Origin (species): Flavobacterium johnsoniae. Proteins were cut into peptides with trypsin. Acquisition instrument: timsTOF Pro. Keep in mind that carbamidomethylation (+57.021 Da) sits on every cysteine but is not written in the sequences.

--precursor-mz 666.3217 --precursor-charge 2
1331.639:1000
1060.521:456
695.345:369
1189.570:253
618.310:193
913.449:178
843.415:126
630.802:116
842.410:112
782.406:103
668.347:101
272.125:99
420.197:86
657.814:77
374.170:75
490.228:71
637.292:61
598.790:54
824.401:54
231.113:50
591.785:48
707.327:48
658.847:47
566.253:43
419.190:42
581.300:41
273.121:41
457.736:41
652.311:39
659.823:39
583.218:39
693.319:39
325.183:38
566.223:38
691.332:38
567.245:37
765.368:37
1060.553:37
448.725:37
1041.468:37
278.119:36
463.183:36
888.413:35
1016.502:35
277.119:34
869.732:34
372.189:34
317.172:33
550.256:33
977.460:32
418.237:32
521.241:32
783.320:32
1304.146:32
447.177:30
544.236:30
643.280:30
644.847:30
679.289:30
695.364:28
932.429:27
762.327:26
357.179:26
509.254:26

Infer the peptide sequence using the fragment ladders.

Precursor m/z = 666.3217, charge = 2+, neutral mass = 1330.629 Da.

y series (read from the C-terminus; start 19.018, water plus a proton):
y? 418.237: +399.219 = a gap (residues unknown)
y? 581.300: +163.063 = Y
y? 695.345: +114.045 = N
y? 842.410: +147.065 = F
y? 913.449: +71.039 = A
y? 1060.521: +147.072 = F
y? 1189.570: +129.049 = E
The last y ion falls 142.07 short of MH+, which corresponds to tentatively A + A

With a proton (1.007) as the starting point, the b ladder from the N-terminus reads:
b? 272.125: +271.118 = a gap consistent with D + R
b? 419.190: +147.065 = F
b? 490.228: +71.038 = A
b? 637.292: +147.064 = F

That gives [142.07 Da]EFAFNY[399.219 Da]; these steps do not settle the rest.

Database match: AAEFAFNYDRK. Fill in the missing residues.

142.07: AA, 142.074 by calculation
399.219: DRK, 399.223 by calculation
Total: 1330.631 Da calculated, 1330.629 Da from the precursor.

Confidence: 0.99
Fragment matches:
| m/z | ion |
|---|---|
| 1331.639 | p |
| 1060.521 | y8 |
| 695.345 | y5 |
| 1189.570 | y9 |
| 913.449 | y7 |
| 630.802 | y10^2+ |
| 842.410 | y6 |
| 272.125 | b3 |
| 657.814 | p-17^2+ |
| 490.228 | b5 |
| 637.292 | b6 |
| 824.401 | y6-18 |
| 419.190 | b4 |
| 581.300 | y4 |
| 418.237 | y3 |